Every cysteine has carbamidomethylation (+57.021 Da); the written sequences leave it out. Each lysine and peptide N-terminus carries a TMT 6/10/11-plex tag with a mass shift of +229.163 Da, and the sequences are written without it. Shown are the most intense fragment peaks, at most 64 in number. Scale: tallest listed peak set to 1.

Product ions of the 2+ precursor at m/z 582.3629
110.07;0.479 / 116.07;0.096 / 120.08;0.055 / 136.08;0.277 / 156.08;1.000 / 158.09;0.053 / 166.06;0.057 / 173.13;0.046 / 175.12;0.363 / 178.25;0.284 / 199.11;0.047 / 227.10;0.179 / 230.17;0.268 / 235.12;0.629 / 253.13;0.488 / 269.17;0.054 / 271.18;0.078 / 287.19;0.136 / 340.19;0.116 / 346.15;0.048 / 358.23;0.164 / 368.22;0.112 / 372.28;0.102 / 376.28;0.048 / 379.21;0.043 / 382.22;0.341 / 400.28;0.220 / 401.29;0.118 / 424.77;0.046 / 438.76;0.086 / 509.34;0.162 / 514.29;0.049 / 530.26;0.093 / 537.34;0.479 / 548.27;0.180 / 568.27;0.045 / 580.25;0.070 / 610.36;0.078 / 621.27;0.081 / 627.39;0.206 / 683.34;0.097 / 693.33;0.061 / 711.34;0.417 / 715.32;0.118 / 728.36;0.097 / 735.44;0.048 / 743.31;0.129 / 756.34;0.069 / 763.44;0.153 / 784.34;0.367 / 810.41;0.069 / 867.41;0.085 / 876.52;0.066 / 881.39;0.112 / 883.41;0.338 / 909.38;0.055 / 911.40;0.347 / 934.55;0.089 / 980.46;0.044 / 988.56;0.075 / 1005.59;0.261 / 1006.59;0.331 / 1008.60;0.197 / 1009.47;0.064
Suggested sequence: GLHPEIIR
Estimated probability: 98%
Modified residues: only the fixed ones
Elemental formula: C50[13C]4H91N14[15N]O13
Backbone bonds with an ion: 6 of 7
Source protein: Ribonuclease Y (rny, Q24W62)
Observed mass: 1162.711 Da
Peptide ends: one end was not made by the enzyme
Order taken from the database: P4-E5
Marked peaks: 110.07: Imm-H, 158.09: y1-NH3, 175.12: y1, 230.17: intact tag, 271.18: y2-NH3, 287.19: b1, 340.19: internal-PEI, 372.28: a2, 382.22: b5++, 400.28: b2, 401.29: y3, 438.76: b6++, 509.34: a3, 537.34: b3, 610.36: y5-NH3, 627.39: y5, 735.44: a5, 763.44: b5, 876.52: b6

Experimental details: The biological material was derived from Desulfitobacterium hafniense DCB-2. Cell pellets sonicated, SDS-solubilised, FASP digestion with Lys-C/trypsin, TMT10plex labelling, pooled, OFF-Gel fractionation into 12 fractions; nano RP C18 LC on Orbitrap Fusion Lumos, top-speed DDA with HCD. Conditions of this sample: strain: DCB-2; material: cells; extract: OFF-Gel peptide fraction; fraction: 10. Digestion of the proteins employed trypsin. Which instrument and fragmentation? Orbitrap Fusion Lumos and HCD.